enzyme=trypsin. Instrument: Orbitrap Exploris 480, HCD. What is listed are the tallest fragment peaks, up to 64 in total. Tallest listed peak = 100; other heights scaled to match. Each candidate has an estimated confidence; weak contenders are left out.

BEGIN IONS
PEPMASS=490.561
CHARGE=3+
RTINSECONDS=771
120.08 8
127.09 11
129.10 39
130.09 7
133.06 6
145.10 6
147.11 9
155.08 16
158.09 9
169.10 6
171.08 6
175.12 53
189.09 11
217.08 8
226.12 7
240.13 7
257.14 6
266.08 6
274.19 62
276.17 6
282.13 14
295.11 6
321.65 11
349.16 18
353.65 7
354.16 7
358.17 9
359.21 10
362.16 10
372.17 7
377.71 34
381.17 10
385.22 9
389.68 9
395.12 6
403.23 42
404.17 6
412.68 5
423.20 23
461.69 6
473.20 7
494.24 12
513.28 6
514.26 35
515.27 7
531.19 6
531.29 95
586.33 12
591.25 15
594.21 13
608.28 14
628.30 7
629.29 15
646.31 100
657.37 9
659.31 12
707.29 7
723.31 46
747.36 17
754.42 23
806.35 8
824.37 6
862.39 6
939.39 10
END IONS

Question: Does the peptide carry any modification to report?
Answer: Yes: oxidation on M3.

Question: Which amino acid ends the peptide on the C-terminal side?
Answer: Arginine (R)

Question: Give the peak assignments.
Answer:
y1: 175.12
y2: 274.19
y3: 403.23
y4: 531.29
y5: 646.31
y6: 747.36
y7: 862.39
b2: 276.17
b3: 423.20
b4: 494.24
b5: 608.28
b6: 723.31
b6++: 362.16
b7++: 412.68
b8: 939.39
y1-NH3: 158.09
y3-H2O: 385.22
y4-H2O: 513.28
y4-NH3: 514.26
y4-H2O++: 257.14
y5-H2O: 628.30
y5-NH3: 629.29
b3-CH4SO: 359.21
b5-NH3: 591.25
b6-CH4SO: 659.31
b6-NH3++: 353.65
b7-H2O: 806.35
b7-NH3++: 404.17
int(DT-CO): 189.09
int(DT): 217.08
int(FM[Oxidation]): 295.11
F immonium: 120.08

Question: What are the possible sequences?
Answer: KFM[Oxidation]ANDTDQEVR, 99%

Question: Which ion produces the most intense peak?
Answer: The peak at m/z 646.31 belongs to y5, i.e. the last 5 residues (DQEVR), charge 1+.

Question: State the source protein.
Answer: Cullin-associated NEDD8-dissociated protein 1 (cand-1, G5ED41), residues 602 to 613.